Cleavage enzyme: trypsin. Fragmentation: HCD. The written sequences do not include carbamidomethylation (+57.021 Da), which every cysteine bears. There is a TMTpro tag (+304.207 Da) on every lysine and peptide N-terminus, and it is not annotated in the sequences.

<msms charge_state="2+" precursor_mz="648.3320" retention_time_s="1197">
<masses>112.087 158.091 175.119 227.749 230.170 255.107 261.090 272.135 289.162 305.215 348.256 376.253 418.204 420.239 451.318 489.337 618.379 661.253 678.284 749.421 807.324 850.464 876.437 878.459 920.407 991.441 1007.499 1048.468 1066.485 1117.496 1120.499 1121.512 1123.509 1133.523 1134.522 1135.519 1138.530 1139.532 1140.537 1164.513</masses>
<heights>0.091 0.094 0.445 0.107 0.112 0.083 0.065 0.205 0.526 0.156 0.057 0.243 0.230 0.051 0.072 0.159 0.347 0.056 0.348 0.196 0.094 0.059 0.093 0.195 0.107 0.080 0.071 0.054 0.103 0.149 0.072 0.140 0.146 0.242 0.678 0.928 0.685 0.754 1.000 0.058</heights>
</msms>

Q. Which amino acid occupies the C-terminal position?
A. Arginine, symbol R.

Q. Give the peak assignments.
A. 175.119: y(1), 289.162: y(2), 418.204: y(3), 678.284: y(5), 807.324: y(6), 920.407: y(7), 376.253: b(1), 489.337: b(2), 618.379: b(3), 749.421: b(4), 878.459: b(5), 1007.499: b(6), 158.091: y(1)-17, 272.135: y(2)-17, 661.253: y(5)-17, 348.256: a(1), 850.464: a(5), 112.087: immonium R-17, 305.215: cleaved tag

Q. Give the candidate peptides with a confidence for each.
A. AIEMEENR (very high)

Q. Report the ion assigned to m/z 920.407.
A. The peak at m/z 920.407 is y(7): the last 7 residues (IEMEENR), charge 1+.